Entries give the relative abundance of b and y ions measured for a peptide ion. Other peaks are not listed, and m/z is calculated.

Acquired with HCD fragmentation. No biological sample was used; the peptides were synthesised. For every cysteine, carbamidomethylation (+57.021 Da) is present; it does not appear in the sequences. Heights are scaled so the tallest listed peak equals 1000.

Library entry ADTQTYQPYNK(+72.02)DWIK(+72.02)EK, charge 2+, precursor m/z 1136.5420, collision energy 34
147.113=251 "y1"
276.155=163 "y2"
288.119=230 "b3"
476.271=976 "y3"
517.225=273 "b5"
589.356=231 "y4"
775.435=450 "y5"
890.462=198 "y6"
1464.737=1000 "y10"

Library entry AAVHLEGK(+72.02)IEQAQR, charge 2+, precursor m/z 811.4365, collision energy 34
143.081=34 "b2"
175.119=146 "y1"
303.178=32 "y2"
374.215=43 "y3"
379.209=416 "b4"
492.293=211 "b5"
502.273=98 "y4"
621.336=112 "b6"
622.336=37 "y10++"
631.316=188 "y5"
678.357=39 "b7"
690.865=424 "y11++"
740.399=47 "y12++"
744.400=146 "y6"
878.473=66 "b8"
944.516=81 "y7"
991.557=47 "b9"
1001.537=565 "y8"
1120.600=26 "b10"
1130.580=1000 "y9"
1243.664=838 "y10"
1380.723=208 "y11"

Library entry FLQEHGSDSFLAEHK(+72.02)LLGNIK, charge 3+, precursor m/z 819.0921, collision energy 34
147.113=1000 "y1"
260.197=291 "y2"
261.160=388 "b2"
374.240=191 "y3"
389.218=169 "b3"
431.261=750 "y4"
497.806=256 "y8++"
501.220=97 "b9++"
518.261=186 "b4"
544.345=456 "y5"
597.846=156 "y10++"
655.320=203 "b5"
657.429=529 "y6"
712.341=109 "b6"
771.438=113 "y13++"
799.373=105 "b7"
799.865=108 "b14++"
857.545=593 "y7"
899.923=491 "b15++"
900.978=402 "y16++"
914.400=174 "b8"
956.465=522 "b16++"
969.508=701 "y17++"
994.604=543 "y8"
1001.432=326 "b9"
1013.007=226 "b17++"
1041.518=191 "b18++"
1098.058=152 "y19++"
1098.540=366 "b19++"
1123.647=250 "y9"
1148.501=306 "b10"
1194.684=557 "y10"
1261.585=113 "b11"
1307.768=167 "y11"
1332.622=210 "b12"
1461.664=362 "b13"

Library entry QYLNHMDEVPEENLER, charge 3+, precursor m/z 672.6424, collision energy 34
175.119=257 "y1"
292.129=26 "b2"
304.162=28 "y2"
395.190=11 "y6++"
417.246=38 "y3"
443.717=302 "y7++"
516.216=16 "b8++"
531.289=126 "y4"
656.315=20 "b5"
660.331=238 "y5"
749.336=14 "y12++"
787.356=18 "b6"
789.374=279 "y6"
806.357=49 "y13++"
886.427=1000 "y7"
985.495=20 "y8"
1031.425=106 "b8"
1130.494=33 "b9"
1229.564=58 "y10"
1360.605=16 "y11"

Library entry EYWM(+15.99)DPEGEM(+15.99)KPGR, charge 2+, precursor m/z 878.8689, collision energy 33
175.119=193 "y1"
232.140=26 "y2"
293.113=188 "b2"
329.193=712 "y3"
457.288=113 "y4"
479.193=114 "b3"
508.745=259 "y9++"
566.259=44 "y10++"
604.324=91 "y5"
626.228=34 "b4"
639.776=29 "y11++"
732.816=110 "y12++"
790.388=209 "y7"
919.430=61 "y8"
1016.483=1000 "y9"
1131.510=260 "y10"
1278.545=87 "y11"

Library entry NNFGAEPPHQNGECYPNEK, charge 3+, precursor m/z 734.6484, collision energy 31
147.113=116 "y1"
229.093=553 "b2"
244.129=92 "y4++"
276.155=62 "y2"
376.162=175 "b3"
390.198=36 "y3"
433.183=16 "b4"
470.197=139 "y7++"
487.251=371 "y4"
498.708=2 "y8++"
504.220=24 "b5"
650.314=39 "y5"
688.288=126 "y11++"
730.315=3 "b7"
736.815=82 "y12++"
776.815=99 "b14++"
785.341=1000 "y13++"
810.345=34 "y6"
849.862=20 "y14++"
885.381=42 "y15++"
913.892=218 "y16++"
939.388=20 "y7"
964.427=3 "b9"
987.426=59 "y17++"
996.409=31 "y8"
1044.447=5 "y18++"
1110.452=62 "y9"
1238.511=44 "y10"
1375.570=22 "y11"
1472.622=74 "y12"
1569.675=33 "y13"
1698.718=2 "y14"

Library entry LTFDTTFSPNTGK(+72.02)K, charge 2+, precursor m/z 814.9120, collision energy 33
147.113=67 "y1"
215.139=289 "b2"
347.229=94 "y2"
404.250=203 "y3"
477.234=85 "b4"
505.298=228 "y4"
619.341=97 "y5"
679.330=14 "b6"
716.394=1000 "y6"
758.370=20 "y13++"
803.426=712 "y7"
950.494=498 "y8"
1051.542=400 "y9"
1152.589=277 "y10"
1267.616=259 "y11"
1414.685=153 "y12"
1515.733=21 "y13"

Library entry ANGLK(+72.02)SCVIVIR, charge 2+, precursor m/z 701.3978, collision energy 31
175.119=1000 "y1"
186.087=407 "b2"
243.109=825 "b3"
288.203=385 "y2"
356.193=158 "b4"
387.271=557 "y3"
500.355=378 "y4"
556.309=78 "b5"
599.424=106 "y5"
608.858=120 "y10++"
614.342=22 "b11++"
803.372=16 "b7"
1114.593=11 "b10"
1216.708=81 "y10"

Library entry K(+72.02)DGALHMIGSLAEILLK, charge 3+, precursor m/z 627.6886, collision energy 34
147.113=441 "y1"
260.197=385 "y2"
316.150=421 "b2"
347.680=1000 "b6++"
373.172=195 "b3"
373.281=262 "y3"
413.200=308 "b7++"
444.209=320 "b4"
486.365=212 "y4"
557.293=309 "b5"
598.311=157 "b11++"
615.408=156 "y5"
662.886=206 "y12++"
686.445=312 "y6"
694.352=469 "b6"
783.458=135 "y15++"
825.392=376 "b7"
886.561=179 "y8"
938.476=116 "b8"
943.582=923 "y9"
1056.666=390 "y10"
1082.530=106 "b10"
1187.707=373 "y11"
1395.694=175 "b13"

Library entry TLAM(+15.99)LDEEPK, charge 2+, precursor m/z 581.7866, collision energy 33
147.113=357 "y1"
215.139=736 "b2"
244.166=944 "y2"
286.176=165 "b3"
373.208=274 "y3"
433.212=84 "b4"
439.202=150 "y7++"
474.721=61 "y8++"
502.251=217 "y4"
617.278=334 "y5"
730.362=666 "y6"
877.397=375 "y7"
948.434=1000 "y8"